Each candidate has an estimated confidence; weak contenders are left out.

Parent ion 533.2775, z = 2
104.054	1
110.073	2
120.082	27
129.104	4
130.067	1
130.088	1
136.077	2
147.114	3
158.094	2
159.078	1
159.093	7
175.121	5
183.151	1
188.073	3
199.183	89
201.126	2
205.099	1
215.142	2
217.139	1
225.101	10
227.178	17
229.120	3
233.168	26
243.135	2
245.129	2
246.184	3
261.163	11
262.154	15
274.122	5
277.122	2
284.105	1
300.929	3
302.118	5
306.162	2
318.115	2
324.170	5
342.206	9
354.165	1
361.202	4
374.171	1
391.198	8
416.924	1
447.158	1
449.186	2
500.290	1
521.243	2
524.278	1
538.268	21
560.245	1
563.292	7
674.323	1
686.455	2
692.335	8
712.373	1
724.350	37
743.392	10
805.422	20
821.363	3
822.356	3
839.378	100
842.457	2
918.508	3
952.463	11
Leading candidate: LIDWFESR
Confidence: 0.99
Modifications: none | Formula: C50H72N12O14 | Monoisotopic mass: 1064.5291 Da | Error: +10.6 ppm | Bonds covered: 7 of 7 | Protein's organism: Leuconostoc gelidum
Ions assigned: immonium F at 120.08; y1-NH3 at 158.09; immonium W at 159.09; y1 at 175.12; a2 at 199.18; int. ID-CO at 201.13; b2 at 227.18; int. ID at 229.12; y2-NH3 at 245.13; y2 at 262.15; int. DW-CO at 274.12; int. FE at 277.12; int. DW at 302.12; b3 at 342.21; y5-NH3 2+ at 354.17; y3-NH3 at 374.17; y3 at 391.20; int. DWF at 449.19; y4-NH3 at 521.24; p-H2O 2+ at 524.28; y4 at 538.27; y5 at 724.35; y6-H2O at 821.36; y6-NH3 at 822.36; y6 at 839.38; y7 at 952.46
Likely also present: FLLEGMEVK [z=2] - y1 at 147.11; y2 at 246.18; b2 at 261.16; y5 at 563.29; y6 at 692.34; y7 at 805.42; y8 at 918.51

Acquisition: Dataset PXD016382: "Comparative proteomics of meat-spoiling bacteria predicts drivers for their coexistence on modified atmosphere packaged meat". The sample: material: bacterial cells; medium: meat simulation medium; time: exponential growth phase. The digestion used trypsin. Instrument: Q Exactive HF-X, HCD.